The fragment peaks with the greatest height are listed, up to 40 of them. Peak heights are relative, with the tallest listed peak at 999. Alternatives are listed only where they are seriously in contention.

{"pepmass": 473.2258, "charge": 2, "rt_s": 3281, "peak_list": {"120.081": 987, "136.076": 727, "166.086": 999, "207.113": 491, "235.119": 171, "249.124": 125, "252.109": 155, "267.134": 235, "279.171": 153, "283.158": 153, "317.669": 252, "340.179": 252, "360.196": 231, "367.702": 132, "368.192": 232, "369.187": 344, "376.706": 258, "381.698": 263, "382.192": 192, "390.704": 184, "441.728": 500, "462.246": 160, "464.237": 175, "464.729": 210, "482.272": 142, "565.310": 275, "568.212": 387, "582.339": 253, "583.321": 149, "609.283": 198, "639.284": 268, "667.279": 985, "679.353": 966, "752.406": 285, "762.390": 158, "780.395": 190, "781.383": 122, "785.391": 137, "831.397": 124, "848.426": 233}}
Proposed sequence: NHDSGGVIF [0.99]
Theoretical neutral mass: 944.4352 Da
Precursor mass error: +2.0 ppm
Matched intensity: 33%
Bond coverage: 5 of 8
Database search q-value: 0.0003
From protein: Adenylate cyclase type 9 (ADCY9, O60503)
Precursor neutral mass: 944.437 Da
Fragment ions: y1+ 166.086, y2+ 279.171, y8+ 831.397, b2+ 252.109, b6+ 568.212, b7+ 667.279, a7+ 639.284, immonium F 120.081

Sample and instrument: Source organism: Homo sapiens. Measurement was carried out with no protease digestion. Data were collected with HCD fragmentation on Orbitrap Fusion Lumos.